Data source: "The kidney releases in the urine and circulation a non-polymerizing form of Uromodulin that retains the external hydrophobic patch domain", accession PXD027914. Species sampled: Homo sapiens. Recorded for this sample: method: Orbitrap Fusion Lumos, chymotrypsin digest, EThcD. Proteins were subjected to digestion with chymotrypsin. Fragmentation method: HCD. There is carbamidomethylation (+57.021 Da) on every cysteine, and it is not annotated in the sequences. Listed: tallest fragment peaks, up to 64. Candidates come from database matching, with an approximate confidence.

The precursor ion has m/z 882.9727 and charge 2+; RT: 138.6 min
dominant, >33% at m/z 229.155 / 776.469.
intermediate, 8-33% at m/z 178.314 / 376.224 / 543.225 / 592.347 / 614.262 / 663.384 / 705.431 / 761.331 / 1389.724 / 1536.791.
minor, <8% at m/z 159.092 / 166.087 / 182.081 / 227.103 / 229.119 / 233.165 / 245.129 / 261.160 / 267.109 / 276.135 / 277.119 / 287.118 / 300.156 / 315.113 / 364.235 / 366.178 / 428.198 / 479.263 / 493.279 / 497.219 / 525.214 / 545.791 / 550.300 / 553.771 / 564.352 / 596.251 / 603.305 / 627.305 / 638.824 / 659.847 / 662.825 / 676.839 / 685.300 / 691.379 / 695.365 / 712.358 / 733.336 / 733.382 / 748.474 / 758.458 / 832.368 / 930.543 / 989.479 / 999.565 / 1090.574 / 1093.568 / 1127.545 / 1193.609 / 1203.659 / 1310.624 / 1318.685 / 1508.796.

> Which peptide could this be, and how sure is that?
LIHEVLAPGCLDAFPL
Estimated probability: 0.99

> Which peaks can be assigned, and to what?
229.155 is y2 | 776.469 is b7 | 1536.791 is b14 | 543.225 is int. PGCLD | 705.431 is b6 | 592.347 is b5 | 1389.724 is b13 | 614.262 is int. PGCLDA | 376.224 is y3 | 493.279 is b4 | 659.847 is b12^2+ | 989.479 is y9 | 1090.574 is b10 | 1508.796 is a14 | 695.365 is b13^2+ | 748.474 is a7 | 315.113 is int. PGC | 1318.685 is b12 | 479.263 is int. IHEV | 545.791 is b10^2+ | 364.235 is b3 | 428.198 is int. PGCL | 366.178 is int. HEV | 564.352 is a5 | 245.129 is int. FP | 930.543 is b9 | 300.156 is int. LDA | 267.109 is int. HE | 1203.659 is b11 | 229.119 is int. EV | 758.458 is b7-18

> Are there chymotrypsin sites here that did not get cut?
Yes; the enzyme missed 3, after L1, L6 and L11.

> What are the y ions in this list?
y2, y3 and y9.

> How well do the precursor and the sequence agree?
That is an error of +1.6 ppm, since the calculated m/z is 882.9713.